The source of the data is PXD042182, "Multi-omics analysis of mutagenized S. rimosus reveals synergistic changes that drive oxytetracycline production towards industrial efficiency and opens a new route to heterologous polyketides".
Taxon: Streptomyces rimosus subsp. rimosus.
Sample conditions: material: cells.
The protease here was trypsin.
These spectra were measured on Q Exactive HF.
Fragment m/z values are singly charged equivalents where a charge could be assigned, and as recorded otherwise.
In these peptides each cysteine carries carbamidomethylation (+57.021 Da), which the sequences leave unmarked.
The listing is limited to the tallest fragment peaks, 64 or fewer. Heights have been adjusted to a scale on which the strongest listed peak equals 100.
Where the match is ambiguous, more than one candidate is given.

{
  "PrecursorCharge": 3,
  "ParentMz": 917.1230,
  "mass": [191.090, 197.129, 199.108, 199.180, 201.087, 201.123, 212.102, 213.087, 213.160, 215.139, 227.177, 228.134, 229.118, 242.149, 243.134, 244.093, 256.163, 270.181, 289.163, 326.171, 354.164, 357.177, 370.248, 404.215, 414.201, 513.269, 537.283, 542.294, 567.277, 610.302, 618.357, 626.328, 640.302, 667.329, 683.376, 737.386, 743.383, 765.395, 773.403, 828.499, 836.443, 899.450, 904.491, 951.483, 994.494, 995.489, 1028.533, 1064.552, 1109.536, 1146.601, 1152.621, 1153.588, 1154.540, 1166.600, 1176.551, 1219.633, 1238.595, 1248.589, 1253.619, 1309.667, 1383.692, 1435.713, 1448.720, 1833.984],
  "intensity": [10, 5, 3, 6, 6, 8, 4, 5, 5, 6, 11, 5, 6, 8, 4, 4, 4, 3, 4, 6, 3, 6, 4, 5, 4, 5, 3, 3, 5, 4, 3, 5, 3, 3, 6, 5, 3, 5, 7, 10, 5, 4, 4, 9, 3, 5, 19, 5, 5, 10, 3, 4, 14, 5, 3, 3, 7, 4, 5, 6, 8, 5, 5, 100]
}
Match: LAQPPAGFGVFLQANEDGTADIFTGGR (60%)
Measured neutral mass: 2748.347 Da
Identified fragments:
- y3, 289.163
- y5, 537.283
- y7, 765.395
- y8, 836.443
- y10, 994.494
- y11, 1109.536
- y12, 1238.595
- y26-H2O 2+, 1309.667